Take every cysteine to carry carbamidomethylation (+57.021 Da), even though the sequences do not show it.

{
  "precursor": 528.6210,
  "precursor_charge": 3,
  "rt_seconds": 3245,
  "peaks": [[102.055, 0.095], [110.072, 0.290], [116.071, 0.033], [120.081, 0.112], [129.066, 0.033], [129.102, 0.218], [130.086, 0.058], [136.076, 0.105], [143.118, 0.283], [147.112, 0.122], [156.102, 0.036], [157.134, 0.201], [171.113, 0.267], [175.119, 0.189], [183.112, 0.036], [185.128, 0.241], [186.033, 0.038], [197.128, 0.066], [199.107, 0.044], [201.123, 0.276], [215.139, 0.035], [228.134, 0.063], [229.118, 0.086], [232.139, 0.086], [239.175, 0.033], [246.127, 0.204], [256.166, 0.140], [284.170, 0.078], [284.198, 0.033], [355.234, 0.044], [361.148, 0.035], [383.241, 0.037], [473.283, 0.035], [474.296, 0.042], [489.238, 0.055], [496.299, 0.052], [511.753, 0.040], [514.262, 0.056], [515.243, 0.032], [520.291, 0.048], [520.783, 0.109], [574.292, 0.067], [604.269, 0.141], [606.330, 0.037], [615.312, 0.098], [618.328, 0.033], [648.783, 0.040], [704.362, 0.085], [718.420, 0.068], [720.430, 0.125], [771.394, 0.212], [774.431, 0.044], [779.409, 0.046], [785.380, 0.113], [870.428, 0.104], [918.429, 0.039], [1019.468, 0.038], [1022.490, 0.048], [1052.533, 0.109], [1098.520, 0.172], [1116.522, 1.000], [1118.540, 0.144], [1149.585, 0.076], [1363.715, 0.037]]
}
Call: VALALPTM(ox)SSVDVHK
Conf.: confident, 99%
Monoisotopic mass: 1582.8389 Da
Precursor error: +1.4 ppm
Matched intensity: 47%
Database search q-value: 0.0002
Species: Drosophila melanogaster
Precursor neutral mass: 1582.841 Da
Fragment matches: 110.072 imm H | 129.102 y1-H2O | 130.086 y1-NH3 | 143.118 a2 | 147.112 y1 | 171.113 b2 | 256.166 ALA internal | 284.170 y2 | 284.198 b3 | 355.234 b4 | 383.241 y3 | 615.312 y11++ | 771.394 y7 | 918.429 y8 | 1019.468 y9 | 1052.533 y10-CH4SO | 1098.520 y10-H2O | 1116.522 y10

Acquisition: This sample is of Drosophila melanogaster origin. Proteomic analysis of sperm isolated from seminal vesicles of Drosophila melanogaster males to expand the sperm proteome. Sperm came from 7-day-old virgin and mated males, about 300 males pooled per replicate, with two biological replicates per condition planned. The sample: strain: w1118; material: sperm from seminal vesicles; time: 7 days old; medium: cornmeal medium. The protein sample was treated with trypsin for digestion. Instrument used: Q Exactive.